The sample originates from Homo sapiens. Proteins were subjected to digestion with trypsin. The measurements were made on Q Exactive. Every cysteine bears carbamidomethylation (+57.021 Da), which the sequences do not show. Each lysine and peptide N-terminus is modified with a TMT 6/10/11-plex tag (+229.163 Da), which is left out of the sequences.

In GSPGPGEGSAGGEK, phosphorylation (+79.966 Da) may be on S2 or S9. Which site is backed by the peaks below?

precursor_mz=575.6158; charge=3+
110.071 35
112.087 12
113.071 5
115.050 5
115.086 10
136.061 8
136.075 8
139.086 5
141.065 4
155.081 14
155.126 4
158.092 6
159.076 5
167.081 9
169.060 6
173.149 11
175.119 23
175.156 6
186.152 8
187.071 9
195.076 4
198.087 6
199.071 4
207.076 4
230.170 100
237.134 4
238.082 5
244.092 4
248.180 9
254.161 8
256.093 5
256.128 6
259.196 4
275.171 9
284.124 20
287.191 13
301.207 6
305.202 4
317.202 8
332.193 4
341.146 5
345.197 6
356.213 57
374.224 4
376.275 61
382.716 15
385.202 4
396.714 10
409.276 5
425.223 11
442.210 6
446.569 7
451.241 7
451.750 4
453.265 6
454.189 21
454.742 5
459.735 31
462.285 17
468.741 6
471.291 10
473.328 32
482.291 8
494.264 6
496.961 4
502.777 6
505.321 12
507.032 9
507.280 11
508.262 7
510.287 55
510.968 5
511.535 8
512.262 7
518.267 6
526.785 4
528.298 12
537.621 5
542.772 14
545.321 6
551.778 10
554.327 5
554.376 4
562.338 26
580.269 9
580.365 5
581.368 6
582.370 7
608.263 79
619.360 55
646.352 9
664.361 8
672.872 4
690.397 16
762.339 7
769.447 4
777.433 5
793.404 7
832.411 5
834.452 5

On the basis of b2 at 454.189, b4 at 608.263 and b6 at 762.339, the site that fits is S2, not S9. The site turns out to be S2: GS(ph)PGPGEGSAGGEK.

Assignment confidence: 0.99
Assignments:
230.170 → intact tag
608.263 → b4
376.275 → y1
356.213 → b2-H3PO4
619.360 → y4
510.287 → b4-H3PO4
562.338 → y3
454.189 → b2
284.124 → int(PGE)
690.397 → y5
287.191 → b1
505.321 → y2
580.269 → a4
664.361 → b6-H3PO4
793.404 → b7-H3PO4
762.339 → b6
453.265 → b3-H3PO4
341.146 → int(GPGE)
777.433 → y6
834.452 → y7
244.092 → int(GEG)
259.196 → a1